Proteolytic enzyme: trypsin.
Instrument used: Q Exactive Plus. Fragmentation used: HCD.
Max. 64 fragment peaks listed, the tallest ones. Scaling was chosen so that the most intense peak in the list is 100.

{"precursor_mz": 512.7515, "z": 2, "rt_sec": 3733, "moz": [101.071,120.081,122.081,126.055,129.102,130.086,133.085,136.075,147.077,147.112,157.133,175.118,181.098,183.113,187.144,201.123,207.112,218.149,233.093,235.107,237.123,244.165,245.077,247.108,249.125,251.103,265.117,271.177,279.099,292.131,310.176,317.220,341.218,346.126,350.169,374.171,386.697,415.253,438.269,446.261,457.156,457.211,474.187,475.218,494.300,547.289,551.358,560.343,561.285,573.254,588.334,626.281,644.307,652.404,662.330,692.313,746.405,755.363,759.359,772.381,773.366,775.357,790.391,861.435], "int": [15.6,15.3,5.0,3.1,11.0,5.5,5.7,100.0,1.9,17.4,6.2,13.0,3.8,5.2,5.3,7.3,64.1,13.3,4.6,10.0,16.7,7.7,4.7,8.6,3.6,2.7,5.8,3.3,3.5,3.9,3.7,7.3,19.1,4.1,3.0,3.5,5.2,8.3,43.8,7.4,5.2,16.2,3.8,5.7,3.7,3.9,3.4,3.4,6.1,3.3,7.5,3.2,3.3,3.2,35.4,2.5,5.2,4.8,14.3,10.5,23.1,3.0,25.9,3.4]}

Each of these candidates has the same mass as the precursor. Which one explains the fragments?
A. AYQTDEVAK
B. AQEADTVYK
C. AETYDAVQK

A, which is AYQTDEVAK.

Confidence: secure, 99%
Fragment assignments:
ion	m/z
imm. Q	101.071
y1-H2O	129.102
y1-NH3	130.086
imm. Y	136.075
y1	147.112
y2-NH3	201.123
a2	207.112
y2	218.149
b2	235.107
int DE	245.077
int YQ	292.131
y3	317.220
int TDE	346.126
y7-H2O++	386.697
y4	446.261
y5	561.285
y6	662.330
y7-H2O	772.381
y7-NH3	773.366
y7	790.391